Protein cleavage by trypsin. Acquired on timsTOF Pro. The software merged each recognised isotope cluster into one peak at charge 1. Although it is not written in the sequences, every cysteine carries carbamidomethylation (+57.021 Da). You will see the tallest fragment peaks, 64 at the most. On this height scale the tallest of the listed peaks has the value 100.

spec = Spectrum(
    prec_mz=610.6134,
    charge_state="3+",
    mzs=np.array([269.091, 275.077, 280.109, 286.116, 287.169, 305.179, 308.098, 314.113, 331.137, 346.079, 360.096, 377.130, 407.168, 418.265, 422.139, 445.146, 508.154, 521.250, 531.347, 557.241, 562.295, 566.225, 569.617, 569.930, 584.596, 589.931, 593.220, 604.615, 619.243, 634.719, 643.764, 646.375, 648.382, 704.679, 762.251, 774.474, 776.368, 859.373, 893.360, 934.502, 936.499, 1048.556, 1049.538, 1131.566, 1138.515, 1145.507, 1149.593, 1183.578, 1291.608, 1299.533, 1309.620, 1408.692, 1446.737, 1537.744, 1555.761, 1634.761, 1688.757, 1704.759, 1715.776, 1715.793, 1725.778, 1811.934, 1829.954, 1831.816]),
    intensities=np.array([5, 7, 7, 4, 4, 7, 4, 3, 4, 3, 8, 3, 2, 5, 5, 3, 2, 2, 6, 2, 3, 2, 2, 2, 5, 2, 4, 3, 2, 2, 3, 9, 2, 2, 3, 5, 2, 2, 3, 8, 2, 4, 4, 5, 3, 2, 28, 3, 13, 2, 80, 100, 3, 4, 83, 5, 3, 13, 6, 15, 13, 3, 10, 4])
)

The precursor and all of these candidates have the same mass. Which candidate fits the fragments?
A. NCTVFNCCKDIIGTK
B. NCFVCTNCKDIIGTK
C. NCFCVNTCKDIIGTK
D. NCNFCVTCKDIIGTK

Candidate B.

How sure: 99%
Peaks accounted for: 275.077 -> b2, 287.169 -> y3-H2O, 305.179 -> y3, 418.265 -> y4, 531.347 -> y5, 604.615 -> parent-H2O+++, 646.375 -> y6, 774.474 -> y7, 934.502 -> y8, 1048.556 -> y9, 1131.566 -> y10-H2O, 1149.593 -> y10, 1291.608 -> y11-H2O, 1309.620 -> y11, 1408.692 -> y12, 1537.744 -> y13-H2O, 1555.761 -> y13, 1715.793 -> y14